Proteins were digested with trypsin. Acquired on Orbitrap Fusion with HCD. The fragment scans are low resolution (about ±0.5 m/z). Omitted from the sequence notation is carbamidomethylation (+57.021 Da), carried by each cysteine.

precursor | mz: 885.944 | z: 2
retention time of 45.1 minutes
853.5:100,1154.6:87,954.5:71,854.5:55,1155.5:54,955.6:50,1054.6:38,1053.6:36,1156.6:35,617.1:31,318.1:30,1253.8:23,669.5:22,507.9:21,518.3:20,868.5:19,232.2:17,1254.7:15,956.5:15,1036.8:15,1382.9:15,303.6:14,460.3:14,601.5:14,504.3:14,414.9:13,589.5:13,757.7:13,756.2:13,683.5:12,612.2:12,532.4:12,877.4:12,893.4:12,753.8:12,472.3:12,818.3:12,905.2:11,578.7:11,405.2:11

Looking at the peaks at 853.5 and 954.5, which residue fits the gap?
The observed gap, 101.0, agrees with the residue mass of threonine (T), 101.0.

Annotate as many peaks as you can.
232.2 y2 +GR
612.2 y6
669.5 y7 +G
853.5 y9 +PS
954.5 y10 +T
1053.6 y11 +V
1154.6 y12 +T
1253.8 y13 +V
1382.9 y14 +E
318.1 b3 +LFG
518.3 b5 +AE
756.2 y16^2+ or y8
854.5 y9 M+1
955.6 y10 M+1
1155.5 y12 M+1
1254.7 y13 M+1

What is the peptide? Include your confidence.
LFGAEVTVTPSGEGGHGR
Confidence in the match: high, 99%

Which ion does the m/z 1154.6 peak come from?
m/z 1154.6 is labelled y12, which refers to the last 12 residues (TVTPSGEGGHGR), charge 1+.

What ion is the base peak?
It is y9 at m/z 853.5: the last 9 residues (PSGEGGHGR), charge 1+.

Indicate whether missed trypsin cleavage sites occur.
The peptide contains none.